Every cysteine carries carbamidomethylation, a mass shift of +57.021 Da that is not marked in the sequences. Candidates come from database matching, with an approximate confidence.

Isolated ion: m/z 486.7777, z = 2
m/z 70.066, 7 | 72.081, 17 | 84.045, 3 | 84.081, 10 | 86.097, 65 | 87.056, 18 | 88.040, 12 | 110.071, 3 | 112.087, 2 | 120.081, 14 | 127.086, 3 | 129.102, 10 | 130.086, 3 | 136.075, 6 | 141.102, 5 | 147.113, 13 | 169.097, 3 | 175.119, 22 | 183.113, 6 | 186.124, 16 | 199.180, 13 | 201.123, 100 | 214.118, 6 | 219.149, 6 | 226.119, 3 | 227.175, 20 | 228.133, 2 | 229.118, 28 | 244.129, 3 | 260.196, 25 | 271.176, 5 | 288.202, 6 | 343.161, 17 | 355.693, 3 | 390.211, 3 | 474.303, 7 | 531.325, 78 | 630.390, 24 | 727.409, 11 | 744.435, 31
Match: DLNVGSVIR [99%]
Modifications: none
Calculated monoisotopic mass: 971.5400 Da
Mass error: +0.9 ppm
Measured neutral mass: 971.541 Da
Annotated peaks:
72.081 → imm. V
86.097 → imm. L/I
87.056 → imm. N
88.040 → a1
112.087 → imm. R-NH3
175.119 → y1
186.124 → NV-CO internal
201.123 → a2
214.118 → NV internal
226.119 → VGS-H2O internal
228.133 → LN internal
229.118 → b2
244.129 → VGS internal
271.176 → y2-NH3
288.202 → y2
343.161 → b3
474.303 → y4
531.325 → y5
630.390 → y6
727.409 → y7-NH3
744.435 → y7

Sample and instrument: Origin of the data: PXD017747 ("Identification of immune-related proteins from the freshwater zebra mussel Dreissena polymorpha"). The sample under study is from Dreissena polymorpha. The enzyme used for digestion was trypsin. Instrument used: Q Exactive HF.